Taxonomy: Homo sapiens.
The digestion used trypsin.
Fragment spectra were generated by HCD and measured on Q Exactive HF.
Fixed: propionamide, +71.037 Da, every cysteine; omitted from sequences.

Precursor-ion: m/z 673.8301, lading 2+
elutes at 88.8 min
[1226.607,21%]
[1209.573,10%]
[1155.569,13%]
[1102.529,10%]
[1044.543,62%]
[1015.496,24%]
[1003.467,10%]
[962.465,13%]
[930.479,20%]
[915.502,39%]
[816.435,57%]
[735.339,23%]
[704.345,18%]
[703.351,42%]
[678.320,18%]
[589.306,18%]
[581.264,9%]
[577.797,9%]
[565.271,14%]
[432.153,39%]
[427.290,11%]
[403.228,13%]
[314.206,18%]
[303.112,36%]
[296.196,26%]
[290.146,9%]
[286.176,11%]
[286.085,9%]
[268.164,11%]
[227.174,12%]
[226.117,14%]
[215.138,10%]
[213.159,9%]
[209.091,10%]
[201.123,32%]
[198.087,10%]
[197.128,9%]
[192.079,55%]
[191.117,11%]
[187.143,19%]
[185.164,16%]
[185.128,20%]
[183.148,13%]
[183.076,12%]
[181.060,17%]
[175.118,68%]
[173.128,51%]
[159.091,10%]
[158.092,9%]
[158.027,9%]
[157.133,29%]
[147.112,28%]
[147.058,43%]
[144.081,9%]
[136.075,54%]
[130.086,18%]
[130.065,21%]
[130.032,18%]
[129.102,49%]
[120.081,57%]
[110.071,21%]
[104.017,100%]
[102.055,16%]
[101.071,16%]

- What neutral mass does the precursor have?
  The calculation (m/z − 1.00728) × 2 returns 1345.646 Da.

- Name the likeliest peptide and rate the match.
  #1 CQEVINWLDR | secure

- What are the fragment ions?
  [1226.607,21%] ?
[1209.573,10%] ?
[1155.569,13%] y9-NH3
[1102.529,10%] ?
[1044.543,62%] y8
[1015.496,24%] ?
[1003.467,10%] ?
[962.465,13%] ?
[930.479,20%] ?
[915.502,39%] y7
[816.435,57%] y6
[735.339,23%] ?
[704.345,18%] ?
[703.351,42%] y5
[678.320,18%] ?
[589.306,18%] y4
[581.264,9%] ?
[577.797,9%] y9-H2O++
[565.271,14%] ?
[432.153,39%] b3
[427.290,11%] ?
[403.228,13%] y3
[314.206,18%] ?
[303.112,36%] b2
[296.196,26%] ?
[290.146,9%] y2
[286.176,11%] ?
[286.085,9%] b2-NH3
[268.164,11%] ?
[227.174,12%] ?
[226.117,14%] ?
[215.138,10%] ?
[213.159,9%] ?
[209.091,10%] ?
[201.123,32%] ?
[198.087,10%] ?
[197.128,9%] ?
[192.079,55%] ?
[191.117,11%] ?
[187.143,19%] ?
[185.164,16%] ?
[185.128,20%] ?
[183.148,13%] ?
[183.076,12%] ?
[181.060,17%] ?
[175.118,68%] y1
[173.128,51%] ?
[159.091,10%] immonium W
[158.092,9%] y1-NH3
[158.027,9%] ?
[157.133,29%] ?
[147.112,28%] ?
[147.058,43%] a1
[144.081,9%] ?
[136.075,54%] ?
[130.086,18%] ?
[130.065,21%] ?
[130.032,18%] ?
[129.102,49%] ?
[120.081,57%] ?
[110.071,21%] ?
[104.017,100%] ?
[102.055,16%] immonium E
[101.071,16%] immonium Q

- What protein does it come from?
  Heat shock-related 70 kDa protein 2 (HSPA2, P54652), residues 577 to 586.